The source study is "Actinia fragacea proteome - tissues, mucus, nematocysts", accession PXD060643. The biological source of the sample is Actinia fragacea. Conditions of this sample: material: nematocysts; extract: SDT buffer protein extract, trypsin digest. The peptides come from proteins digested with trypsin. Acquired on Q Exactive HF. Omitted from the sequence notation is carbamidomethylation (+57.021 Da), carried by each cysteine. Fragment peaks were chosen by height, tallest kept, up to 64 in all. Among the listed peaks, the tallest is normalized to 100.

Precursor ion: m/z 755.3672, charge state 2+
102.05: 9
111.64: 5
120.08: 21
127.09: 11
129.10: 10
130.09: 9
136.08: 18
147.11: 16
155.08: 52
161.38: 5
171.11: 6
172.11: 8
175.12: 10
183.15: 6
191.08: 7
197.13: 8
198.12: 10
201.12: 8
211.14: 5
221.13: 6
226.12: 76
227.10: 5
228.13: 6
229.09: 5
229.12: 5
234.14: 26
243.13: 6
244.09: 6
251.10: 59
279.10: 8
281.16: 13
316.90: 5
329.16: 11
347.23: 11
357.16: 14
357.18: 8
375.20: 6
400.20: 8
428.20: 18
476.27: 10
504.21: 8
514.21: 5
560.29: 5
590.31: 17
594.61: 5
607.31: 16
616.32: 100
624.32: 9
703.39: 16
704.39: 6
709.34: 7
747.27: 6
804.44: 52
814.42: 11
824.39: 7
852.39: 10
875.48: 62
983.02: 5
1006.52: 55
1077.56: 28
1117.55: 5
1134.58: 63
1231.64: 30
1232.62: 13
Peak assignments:
* 147.11 = y(1)+ +K
* 234.14 = y(2)+ +S
* 347.23 = y(3)+ +L
* 476.27 = y(4)+ +E
* 590.31 = y(5)+ +N
* 703.39 = y(6)+ +L
* 804.44 = y(7)+ +T
* 875.48 = y(8)+ +A
* 1006.52 = y(9)+ +M
* 1077.56 = y(10)+ +A
* 1134.58 = y(11)+ +G
* 1231.64 = y(12)+ +P
* 616.32 = y(12)++
* 279.10 = b(2)+ +DY
* 504.21 = b(5)+ +PGA
* 129.10 = y(1)-H2O+
* 130.09 = y(1)-NH3+
* 1117.55 = y(11)-NH3+
* 607.31 = y(12)-H2O++
* 251.10 = a(2)+
* 127.09 = int. PG-CO
* 155.08 = int. PG
* 201.12 = int. LS
* 226.12 = int. PGA
* 228.13 = int. LN
* 243.13 = int. EL
* 244.09 = int. NE
* 357.16 = int. PGAM
* 357.18 = int. LNE
* 428.20 = int. PGAMA
* 102.05 = immonium E
* 136.08 = immonium Y
Proposed peptide: DYPGAMATLNELSK 99%
Molecular formula: C65H104N16O23S
Matched intensity: 77%
Cleavages seen: 12 of 13
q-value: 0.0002
From protein: Uncharacterized protein LOC116308282 isoform X1 (LOC116308282, A0A6P8J9W9)
Protein positions: 748-761
Neutral mass: 1508.720 Da